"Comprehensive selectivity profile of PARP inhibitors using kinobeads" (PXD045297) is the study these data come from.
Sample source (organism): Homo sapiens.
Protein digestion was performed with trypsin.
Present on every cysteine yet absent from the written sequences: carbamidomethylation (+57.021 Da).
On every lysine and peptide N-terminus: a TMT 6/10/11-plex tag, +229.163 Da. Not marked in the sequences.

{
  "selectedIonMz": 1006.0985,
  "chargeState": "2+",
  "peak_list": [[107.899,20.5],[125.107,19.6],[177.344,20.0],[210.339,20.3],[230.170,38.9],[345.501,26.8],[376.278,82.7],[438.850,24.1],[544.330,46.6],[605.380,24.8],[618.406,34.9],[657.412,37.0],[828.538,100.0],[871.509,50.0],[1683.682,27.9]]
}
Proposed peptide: SLNLVDSPQPLLEK, 90%
Modified residues: only the fixed ones | Molecular formula: C85[13C]8H157N19[15N]2O27 | Theoretical neutral mass: 2010.1767 Da | Bonds covered: 6 of 13 | Taxon: Homo sapiens | Observed mass: 2010.182 Da | Order not shown by the fragments: S1-N3, V5-D6, S7-Q9, P10-L11, L12-E13
What each peak is:
ion	m/z
tag ion	230.170
y1	376.278
b3	544.330
y3	618.406
b4	657.412
y5	828.538
b6	871.509